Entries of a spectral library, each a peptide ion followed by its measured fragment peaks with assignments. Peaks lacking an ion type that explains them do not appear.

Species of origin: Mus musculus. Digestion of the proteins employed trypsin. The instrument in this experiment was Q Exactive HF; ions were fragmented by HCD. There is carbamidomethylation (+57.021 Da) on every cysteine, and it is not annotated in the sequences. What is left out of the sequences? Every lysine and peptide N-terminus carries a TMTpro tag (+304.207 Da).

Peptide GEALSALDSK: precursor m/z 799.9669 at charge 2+
538.352 | 100 [y2]
562.316 | 77 [b3]
491.279 | 66 [b2]
675.400 | 51 [b4]
1061.581 | 42 [b8]
762.432 | 38 [b5]
653.379 | 35 [y3]
451.320 | 34 [y1]
833.469 | 31 [b6]
305.214 | 25 [intact tag]
815.458 | 25 [b6-H2O]
744.422 | 24 [b5-H2O]
924.533 | 23 [y6]
362.236 | 20 [b1]
766.462 | 20 [y4]
463.283 | 19 [a2]
534.321 | 17 [a3]
837.500 | 16 [y5]
946.552 | 15 [b7]
647.406 | 14 [a4]
805.474 | 6 [a6]
1108.653 | 6 [y8]
1148.609 | 5 [b9]
734.436 | 5 [a5]
1037.612 | 5 [y7]
520.341 | 3 [y2-H2O]
906.522 | 3 [y6-H2O]
1043.564 | 2 [b8-H2O]
918.557 | 2 [a7]
Probability: 0.99

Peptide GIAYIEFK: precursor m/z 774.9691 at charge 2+
451.320 | 100 [y1]
546.358 | 94 [b3]
709.421 | 90 [b4]
362.236 | 84 [b1]
475.320 | 65 [b2]
305.215 | 50 [intact tag]
598.389 | 42 [y2]
822.505 | 33 [b5]
727.432 | 32 [y3]
447.325 | 30 [a2]
136.076 | 30 [immonium Y]
681.426 | 28 [a4]
951.548 | 27 [b6]
120.081 | 21 [immonium F]
840.515 | 18 [y4]
794.512 | 10 [a5]
1003.578 | 9 [y5]
1074.618 | 8 [y6]
334.241 | 7 [a1]
1098.614 | 6 [b7]
518.363 | 5 [a3]
235.108 | 5 [internal AY]
Probability: 0.99

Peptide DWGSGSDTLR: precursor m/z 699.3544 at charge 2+
978.464 | 100 [y9]
389.251 | 99 [y3]
175.119 | 62 [y1]
420.241 | 46 [b1]
305.214 | 22 [intact tag]
1009.456 | 16 [b7]
187.144 | 13 [internal TL-CO]
158.092 | 12 [y1-NH3]
792.384 | 9 [y8]
288.203 | 9 [y2]
750.376 | 9 [b4]
960.453 | 8 [y9-H2O]
663.342 | 8 [b3]
606.320 | 7 [b2]
271.177 | 7 [y2-NH3]
215.139 | 6 [internal TL]
371.241 | 5 [y3-H2O]
648.331 | 5 [y6]
487.252 | 5 [y4-NH3]
807.396 | 5 [b5]
578.326 | 5 [a2]
1110.501 | 4 [b8]
159.092 | 4 [immonium W]
504.278 | 4 [y4]
1092.493 | 4 [b8-H2O]
775.358 | 4 [y8-NH3]
157.109 | 3 [y1-H2O]
372.224 | 3 [y3-NH3]
732.363 | 3 [b4-H2O]
735.364 | 3 [y7]
894.429 | 3 [b6]
Probability: 0.99

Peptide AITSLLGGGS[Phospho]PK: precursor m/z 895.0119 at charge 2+
548.373 | 100 [y2]
376.252 | 81 [b1]
451.320 | 40 [y1]
489.336 | 38 [b2]
305.214 | 37 [intact tag]
677.416 | 36 [b4]
790.500 | 27 [b5]
788.460 | 25 [y6-H3PO4]
590.384 | 24 [b3]
348.257 | 22 [a1]
772.489 | 21 [b5-H2O]
903.584 | 16 [b6]
659.405 | 16 [b4-H2O]
674.416 | 11 [y4-H3PO4]
762.506 | 11 [a5]
901.544 | 10 [y7-H3PO4]
1143.669 | 10 [b10-H3PO4]
461.341 | 10 [a2]
731.438 | 7 [y5-H3PO4]
846.021 | 7 [p-H3PO4²⁺]
960.603 | 6 [b7]
617.395 | 6 [y3-H3PO4]
572.372 | 6 [b3-H2O]
1101.660 | 6 [y9-H3PO4]
1017.627 | 5 [b8]
1202.704 | 5 [y10-H3PO4]
649.421 | 5 [a4]
Probability: 0.99